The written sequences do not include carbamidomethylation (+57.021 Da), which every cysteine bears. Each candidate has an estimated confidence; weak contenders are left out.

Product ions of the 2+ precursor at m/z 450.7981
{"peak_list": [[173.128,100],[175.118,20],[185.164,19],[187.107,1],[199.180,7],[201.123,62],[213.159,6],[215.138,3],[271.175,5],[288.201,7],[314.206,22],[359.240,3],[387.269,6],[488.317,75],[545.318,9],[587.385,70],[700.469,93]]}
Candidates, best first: {"SLLVTVLR": "confident, 99%"}
Modifications: none; Formula: C41H77N11O11; Precursor error: +1.4 ppm; Measured neutral mass: 899.582 Da
Peaks accounted for: y1 +R (175.12); y2 +L (288.20); y3 +V (387.27); y4 +T (488.32); y5 +V (587.39); y6 +L (700.47); b2 +SL (201.12); b3 +L (314.21); y2-NH3 (271.18); a2 (173.13); internal LV-CO (185.16); internal LV (213.16)

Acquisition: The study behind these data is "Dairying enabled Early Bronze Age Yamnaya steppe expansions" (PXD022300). Sample details: organism: Homo sapiens; material: dental calculus (ancient). Enzymatic digestion was performed using trypsin. These spectra were measured on Q Exactive HF.